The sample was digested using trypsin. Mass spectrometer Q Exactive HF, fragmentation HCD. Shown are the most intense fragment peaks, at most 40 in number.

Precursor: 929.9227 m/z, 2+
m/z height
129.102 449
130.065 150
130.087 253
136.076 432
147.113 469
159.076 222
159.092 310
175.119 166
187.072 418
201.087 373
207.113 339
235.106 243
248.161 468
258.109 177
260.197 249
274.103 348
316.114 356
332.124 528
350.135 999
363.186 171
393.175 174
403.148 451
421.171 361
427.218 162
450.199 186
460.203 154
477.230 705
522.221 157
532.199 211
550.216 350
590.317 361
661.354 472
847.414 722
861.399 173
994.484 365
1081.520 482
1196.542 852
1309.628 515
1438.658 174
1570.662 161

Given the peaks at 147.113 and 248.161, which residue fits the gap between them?
The gap amounts to 101.048; the matching residue is threonine (T) at residue mass 101.048.

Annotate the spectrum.
147.11: y1 | 248.16: y2 | 363.19: y3 | 477.23: y4 | 590.32: y5 | 661.35: y6 | 847.41: y8 | 994.48: y9 | 1081.52: y10 | 1196.54: y11 | 1309.63: y12 | 1438.66: y13 | 235.11: b2 | 350.14: b3 | 421.17: b4 | 550.22: b5 | 129.10: y1-H2O | 130.09: y1-NH3 | 460.20: y4-NH3 | 332.12: b3-H2O | 532.20: b5-H2O | 207.11: a2 | 393.18: a4 | 522.22: a5 | 159.08: internal-DA-CO | 187.07: internal-DA | 201.09: internal-AE | 258.11: internal-GEA | 274.10: internal-SDA | 316.11: internal-DAE | 403.15: internal-SDAE

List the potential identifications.
FSDAEIDSFGEALNDTK, near certain

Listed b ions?
b2, b3, b4 and b5.

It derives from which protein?
Deoxyhypusine hydroxylase (dohh-1, Q17949, Caenorhabditis elegans), residues 7 to 23.